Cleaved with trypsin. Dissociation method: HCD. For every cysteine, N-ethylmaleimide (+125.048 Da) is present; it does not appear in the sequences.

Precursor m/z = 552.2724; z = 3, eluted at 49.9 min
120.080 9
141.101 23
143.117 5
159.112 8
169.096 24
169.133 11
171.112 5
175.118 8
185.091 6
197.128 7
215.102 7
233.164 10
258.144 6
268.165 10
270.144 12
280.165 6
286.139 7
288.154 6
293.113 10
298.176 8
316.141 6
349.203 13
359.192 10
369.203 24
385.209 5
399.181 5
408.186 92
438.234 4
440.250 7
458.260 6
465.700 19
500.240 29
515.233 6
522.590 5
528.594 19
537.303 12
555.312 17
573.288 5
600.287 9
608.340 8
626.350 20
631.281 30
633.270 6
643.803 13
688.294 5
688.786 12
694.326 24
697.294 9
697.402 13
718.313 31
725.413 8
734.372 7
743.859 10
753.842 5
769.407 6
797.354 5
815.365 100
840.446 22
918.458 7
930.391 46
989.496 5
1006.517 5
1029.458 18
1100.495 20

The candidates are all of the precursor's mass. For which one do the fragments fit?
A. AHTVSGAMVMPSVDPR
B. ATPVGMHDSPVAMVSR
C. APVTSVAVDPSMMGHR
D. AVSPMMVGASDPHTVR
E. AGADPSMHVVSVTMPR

APVTSVAVDPSMMGHR, choice C. b and y ion matches: 2 for A, 4 for B, 23 for C, 3 for D and 1 for E.

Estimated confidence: 0.98
Interpreted peaks: 175.118 (y1), 369.203 (y3), 500.240 (y4), 631.281 (y5), 316.141 (y5 2+), 718.313 (y6), 815.365 (y7), 408.186 (y7 2+), 930.391 (y8), 465.700 (y8 2+), 1029.458 (y9), 515.233 (y9 2+), 1100.495 (y10), 600.287 (y11 2+), 643.803 (y12 2+), 694.326 (y13 2+), 743.859 (y14 2+), 528.594 (y15 3+), 169.096 (b2), 268.165 (b3), 555.312 (b6), 626.350 (b7), 725.413 (b8), 840.446 (b9), 797.354 (y7-H2O), 399.181 (y7-H2O 2+), 438.234 (b5-H2O), 537.303 (b6-H2O), 608.340 (b7-H2O), 1006.517 (b11-H2O), 141.101 (a2), 143.117 (VA-CO internal), 169.133 (PV-CO internal), 171.112 (VA internal), 185.091 (PS internal), 197.128 (PV internal), 215.102 (VD internal), 258.144 (SVA internal), 270.144 (VTS-H2O internal), 280.165 (PVT-H2O internal), 286.139 (AVD internal), 288.154 (VTS internal), 298.176 (PVT internal), 359.192 (TSVA internal), 385.209 (PVTS internal)